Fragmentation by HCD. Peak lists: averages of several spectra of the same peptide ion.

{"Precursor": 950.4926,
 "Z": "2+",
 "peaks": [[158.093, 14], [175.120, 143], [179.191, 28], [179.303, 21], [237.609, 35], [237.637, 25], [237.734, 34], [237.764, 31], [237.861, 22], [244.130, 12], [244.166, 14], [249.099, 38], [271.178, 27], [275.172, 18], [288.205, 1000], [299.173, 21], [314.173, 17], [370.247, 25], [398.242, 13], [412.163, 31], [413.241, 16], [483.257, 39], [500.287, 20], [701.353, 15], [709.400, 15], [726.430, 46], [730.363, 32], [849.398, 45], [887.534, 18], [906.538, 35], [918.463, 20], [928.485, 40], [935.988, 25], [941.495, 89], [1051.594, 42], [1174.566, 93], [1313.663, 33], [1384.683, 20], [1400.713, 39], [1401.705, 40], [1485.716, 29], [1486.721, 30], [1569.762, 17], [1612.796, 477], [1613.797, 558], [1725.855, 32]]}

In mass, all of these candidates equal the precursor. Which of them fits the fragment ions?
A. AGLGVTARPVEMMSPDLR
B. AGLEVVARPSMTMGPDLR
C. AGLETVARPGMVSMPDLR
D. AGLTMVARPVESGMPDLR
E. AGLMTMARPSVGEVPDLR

A - AGLGVTARPVEMMSPDLR. How many b and y ions does each candidate match? 15 for A, 6 for B, 6 for C, 6 for D and 6 for E.

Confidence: confident, 99%
Peak annotations: 175.120 -> y1, 288.205 -> y2, 500.287 -> y4, 849.398 -> y7, 1174.566 -> y10, 1401.705 -> y12, 701.353 -> y12 2+, 299.173 -> b4, 398.242 -> b5, 726.430 -> b8, 1051.594 -> b11, 1313.663 -> b13, 1400.713 -> b14, 1612.796 -> b16, 1725.855 -> b17, 158.093 -> y1-NH3, 271.178 -> y2-NH3, 483.257 -> y4-NH3, 1384.683 -> y12-NH3, 1485.716 -> y13-NH3, 709.400 -> b8-NH3, 370.247 -> a5, 941.495 -> p-H2O 2+, 1486.721 -> y13-NH3 iso1, 1613.797 -> b16 iso1